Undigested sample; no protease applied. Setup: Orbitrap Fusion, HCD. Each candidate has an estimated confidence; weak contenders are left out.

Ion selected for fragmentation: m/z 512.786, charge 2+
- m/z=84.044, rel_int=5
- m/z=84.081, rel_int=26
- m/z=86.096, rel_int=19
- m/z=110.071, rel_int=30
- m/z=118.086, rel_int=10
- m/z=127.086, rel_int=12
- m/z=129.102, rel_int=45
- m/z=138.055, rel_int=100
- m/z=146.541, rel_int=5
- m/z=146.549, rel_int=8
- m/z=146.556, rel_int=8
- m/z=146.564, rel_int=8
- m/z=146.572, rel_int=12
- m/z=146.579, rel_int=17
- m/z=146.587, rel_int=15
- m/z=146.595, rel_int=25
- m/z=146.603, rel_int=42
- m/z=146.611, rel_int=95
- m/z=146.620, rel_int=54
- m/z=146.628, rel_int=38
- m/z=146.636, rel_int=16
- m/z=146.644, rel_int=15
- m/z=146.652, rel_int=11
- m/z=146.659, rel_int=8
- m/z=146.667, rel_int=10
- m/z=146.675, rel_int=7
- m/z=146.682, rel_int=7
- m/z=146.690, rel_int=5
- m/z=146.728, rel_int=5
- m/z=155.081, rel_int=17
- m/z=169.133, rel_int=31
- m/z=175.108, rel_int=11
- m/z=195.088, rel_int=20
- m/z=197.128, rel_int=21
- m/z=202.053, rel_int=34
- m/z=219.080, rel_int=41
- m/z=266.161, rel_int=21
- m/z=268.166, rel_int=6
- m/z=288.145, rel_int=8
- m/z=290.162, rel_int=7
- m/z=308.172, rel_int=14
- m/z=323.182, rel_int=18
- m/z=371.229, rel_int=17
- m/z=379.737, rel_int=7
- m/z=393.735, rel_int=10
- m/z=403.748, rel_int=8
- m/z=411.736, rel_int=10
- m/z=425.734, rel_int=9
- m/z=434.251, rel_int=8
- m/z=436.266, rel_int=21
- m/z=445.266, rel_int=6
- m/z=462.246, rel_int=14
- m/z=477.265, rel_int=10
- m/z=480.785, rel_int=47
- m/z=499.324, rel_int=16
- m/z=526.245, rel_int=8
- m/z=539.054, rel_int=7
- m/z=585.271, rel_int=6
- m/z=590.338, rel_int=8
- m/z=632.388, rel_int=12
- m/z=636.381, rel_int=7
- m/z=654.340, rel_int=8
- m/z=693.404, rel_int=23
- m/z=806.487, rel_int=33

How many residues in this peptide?
Number of residues: 10.

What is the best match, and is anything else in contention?
1. AM[Oxidation]LGHKPVGV - 0.99

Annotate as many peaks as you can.
  84.081 imm K-NH3
  86.096 imm L/I
  110.071 imm H
  118.086 y1
  155.081 b2-CH4SO
  175.108 y2
  219.080 b2
  268.166 b3-CH4SO
  308.172 LGH internal
  323.182 GHK internal
  371.229 y4
  403.748 y8^2
  425.734 b8^2
  436.266 LGHK internal
  445.266 y9-CH4SO^2
  462.246 b5-CH4SO
  477.265 y9^2
  480.785 precursor-CH4SO^2
  499.324 y5
  526.245 b5
  590.338 b6-CH4SO
  636.381 y6
  654.340 b6
  693.404 y7
  806.487 y8

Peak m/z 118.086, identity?
m/z 118.086: y1, the last residue (V), charge 1+.

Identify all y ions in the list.
y1, y2, y4, y5, y6, y7, y8 and y9.

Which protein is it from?
MRG/MORF4L-binding protein (MRGBP, Q9NV56), residues 42 to 51.

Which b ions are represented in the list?
b2, b5, b6 and b8.